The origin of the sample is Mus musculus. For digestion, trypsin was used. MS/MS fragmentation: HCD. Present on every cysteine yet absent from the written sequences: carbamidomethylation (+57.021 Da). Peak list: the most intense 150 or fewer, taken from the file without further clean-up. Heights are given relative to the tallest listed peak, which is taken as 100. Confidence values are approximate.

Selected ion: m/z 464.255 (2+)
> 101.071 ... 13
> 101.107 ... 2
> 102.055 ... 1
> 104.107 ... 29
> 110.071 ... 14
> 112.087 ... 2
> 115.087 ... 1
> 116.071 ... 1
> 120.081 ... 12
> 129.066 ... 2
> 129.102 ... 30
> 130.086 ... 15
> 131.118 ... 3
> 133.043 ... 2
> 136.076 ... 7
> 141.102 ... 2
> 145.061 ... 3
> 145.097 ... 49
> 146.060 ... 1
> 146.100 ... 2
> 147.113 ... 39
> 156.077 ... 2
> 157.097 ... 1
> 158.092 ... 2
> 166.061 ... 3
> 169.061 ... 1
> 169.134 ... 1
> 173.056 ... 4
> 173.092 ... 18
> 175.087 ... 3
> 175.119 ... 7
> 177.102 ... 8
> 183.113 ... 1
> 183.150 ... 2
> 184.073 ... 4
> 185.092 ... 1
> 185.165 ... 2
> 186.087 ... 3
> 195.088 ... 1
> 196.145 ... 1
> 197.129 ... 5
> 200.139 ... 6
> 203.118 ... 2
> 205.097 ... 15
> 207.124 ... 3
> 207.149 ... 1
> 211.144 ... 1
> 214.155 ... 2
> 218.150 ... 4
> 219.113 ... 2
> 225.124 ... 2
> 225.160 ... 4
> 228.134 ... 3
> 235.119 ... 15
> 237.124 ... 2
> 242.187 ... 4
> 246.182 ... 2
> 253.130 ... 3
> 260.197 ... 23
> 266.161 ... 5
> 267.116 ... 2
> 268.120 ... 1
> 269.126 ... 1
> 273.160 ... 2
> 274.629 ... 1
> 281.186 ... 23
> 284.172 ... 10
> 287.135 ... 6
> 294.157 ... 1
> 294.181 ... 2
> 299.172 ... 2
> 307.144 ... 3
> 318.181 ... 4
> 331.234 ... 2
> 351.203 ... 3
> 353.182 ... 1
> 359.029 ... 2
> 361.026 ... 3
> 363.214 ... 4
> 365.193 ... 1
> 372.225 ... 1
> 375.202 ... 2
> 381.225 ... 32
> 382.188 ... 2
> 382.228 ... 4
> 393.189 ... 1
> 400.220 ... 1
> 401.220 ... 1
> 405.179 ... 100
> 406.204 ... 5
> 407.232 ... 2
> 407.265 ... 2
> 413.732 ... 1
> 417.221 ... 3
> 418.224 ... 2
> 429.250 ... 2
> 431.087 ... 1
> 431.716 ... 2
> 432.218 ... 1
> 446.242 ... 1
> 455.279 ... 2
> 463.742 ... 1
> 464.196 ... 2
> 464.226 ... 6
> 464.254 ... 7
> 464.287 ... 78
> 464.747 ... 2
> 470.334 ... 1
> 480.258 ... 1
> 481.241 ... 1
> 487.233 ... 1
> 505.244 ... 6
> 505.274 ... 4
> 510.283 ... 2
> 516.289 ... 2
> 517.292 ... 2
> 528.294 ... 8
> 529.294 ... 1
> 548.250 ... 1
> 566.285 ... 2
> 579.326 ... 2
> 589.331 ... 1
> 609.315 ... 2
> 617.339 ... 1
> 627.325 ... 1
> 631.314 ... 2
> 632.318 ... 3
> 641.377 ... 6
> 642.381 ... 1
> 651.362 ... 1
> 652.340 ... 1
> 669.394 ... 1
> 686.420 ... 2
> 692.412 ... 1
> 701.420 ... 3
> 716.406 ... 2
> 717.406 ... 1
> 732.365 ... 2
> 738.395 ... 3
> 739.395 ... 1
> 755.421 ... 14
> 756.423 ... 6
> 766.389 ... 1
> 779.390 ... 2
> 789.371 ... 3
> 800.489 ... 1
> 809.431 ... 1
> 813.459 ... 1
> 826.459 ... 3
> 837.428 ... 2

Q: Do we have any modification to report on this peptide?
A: The answer is no.

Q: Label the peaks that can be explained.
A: 101.107 -> K immonium, 110.071 -> H immonium, 120.081 -> F immonium, 129.102 -> y_1-18, 130.086 -> y_1-17, 145.097 -> a_2, 146.100 -> a_2 M+1, 147.113 -> y_1, 173.092 -> b_2, 266.161 -> y_2-18, 269.126 -> b_3-18, 284.172 -> y_2, 287.135 -> b_3, 299.172 -> int. ANL, 363.214 -> y_3-18, 372.225 -> a_4, 375.202 -> int. NLF, 381.225 -> y_3, 382.188 -> int. FPH, 382.228 -> y_3 M+1, 400.220 -> b_4, 413.732 -> y_7^2, 446.242 -> int. ANLF, 464.254 -> prec^2, 510.283 -> y_4-18, 528.294 -> y_4, 529.294 -> y_4 M+1, 641.377 -> y_5, 642.381 -> y_5 M+1, 738.395 -> y_6-17, 739.395 -> y_6-17 M+1, 755.421 -> y_6, 756.423 -> y_6 M+1, 809.431 -> y_7-17, 826.459 -> y_7

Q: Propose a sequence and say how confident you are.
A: TANLFPHK
Certainty: secure

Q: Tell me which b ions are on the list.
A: b2, b3 and b4.

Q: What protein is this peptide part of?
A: Ceruloplasmin (Cp, Q61147), residues 669 to 676.

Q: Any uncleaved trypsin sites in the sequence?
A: It has none.

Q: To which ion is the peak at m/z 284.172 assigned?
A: At m/z 284.172: y_2, corresponding to the last 2 residues (HK), charge 1+.